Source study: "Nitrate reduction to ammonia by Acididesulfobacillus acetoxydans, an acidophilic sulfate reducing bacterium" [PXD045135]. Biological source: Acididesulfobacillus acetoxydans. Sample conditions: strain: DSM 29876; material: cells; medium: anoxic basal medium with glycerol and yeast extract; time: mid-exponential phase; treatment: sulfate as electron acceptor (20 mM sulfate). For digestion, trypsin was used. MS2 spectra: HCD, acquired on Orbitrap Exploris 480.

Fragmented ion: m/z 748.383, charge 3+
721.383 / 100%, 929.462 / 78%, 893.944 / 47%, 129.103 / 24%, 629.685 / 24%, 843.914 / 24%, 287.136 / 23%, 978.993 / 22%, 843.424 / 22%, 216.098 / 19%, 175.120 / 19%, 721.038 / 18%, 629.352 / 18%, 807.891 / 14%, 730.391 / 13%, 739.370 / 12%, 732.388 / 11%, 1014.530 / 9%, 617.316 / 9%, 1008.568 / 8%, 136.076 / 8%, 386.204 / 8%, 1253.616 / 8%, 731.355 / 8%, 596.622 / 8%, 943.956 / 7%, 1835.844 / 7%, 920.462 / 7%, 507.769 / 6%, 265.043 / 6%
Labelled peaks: y1 +R = 175.120, y8 = 1014.530, y8^2+ = 507.769, y13^2+ = 807.891, y14^2+ +A = 843.424, y15^2+ +T = 893.944, y16^2+ +A = 929.462, y17^2+ +V = 978.993, b3 +TGG = 216.098, b4 +A = 287.136, b5 +V = 386.204, y16-H2O^2+ = 920.462
Leading candidate: TGGAVATAFDQID[-18.0106]KAPEERER - outside chance, 20%; else TGGAVATAFD[-18.0106]QIDKAPEERER - outside chance, 15%
Neutral mass: 2242.127 Da